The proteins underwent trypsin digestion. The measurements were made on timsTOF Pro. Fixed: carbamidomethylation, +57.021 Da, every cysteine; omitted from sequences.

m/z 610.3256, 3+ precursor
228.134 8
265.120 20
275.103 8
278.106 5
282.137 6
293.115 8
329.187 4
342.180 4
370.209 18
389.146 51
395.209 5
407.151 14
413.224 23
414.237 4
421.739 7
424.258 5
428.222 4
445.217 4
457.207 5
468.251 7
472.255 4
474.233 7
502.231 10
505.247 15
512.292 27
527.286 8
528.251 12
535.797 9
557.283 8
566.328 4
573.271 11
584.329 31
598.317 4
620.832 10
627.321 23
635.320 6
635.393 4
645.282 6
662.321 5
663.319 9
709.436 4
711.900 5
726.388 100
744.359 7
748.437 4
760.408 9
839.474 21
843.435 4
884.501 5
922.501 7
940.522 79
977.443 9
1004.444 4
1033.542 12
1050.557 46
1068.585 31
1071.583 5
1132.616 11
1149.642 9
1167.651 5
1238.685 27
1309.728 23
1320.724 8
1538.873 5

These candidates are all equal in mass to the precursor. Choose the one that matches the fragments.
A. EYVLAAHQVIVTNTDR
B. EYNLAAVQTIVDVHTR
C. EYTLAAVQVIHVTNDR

(B)
Compare the matched b and y ions: 2 for A, 15 for B and 1 for C.

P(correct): 0.99
Fragment ions: 228.134 is internal NL | 265.120 is a2 | 275.103 is b2-H2O | 293.115 is b2 | 370.209 is internal NLAA | 389.146 is b3-H2O | 395.209 is y3-H2O | 407.151 is b3 | 413.224 is y3 | 502.231 is b4-H2O | 512.292 is y4 | 573.271 is b5-H2O | 584.329 is y10^2 | 627.321 is y5 | 645.282 is b6-NH3 | 662.321 is b6 | 711.900 is y13^2 | 726.388 is y6 | 744.359 is b7-NH3 | 760.408 is y14-NH3^2 | 839.474 is y7 | 922.501 is y8-H2O | 940.522 is y8 | 1050.557 is y9-H2O | 1068.585 is y9 | 1149.642 is y10-H2O | 1167.651 is y10 | 1238.685 is y11 | 1309.728 is y12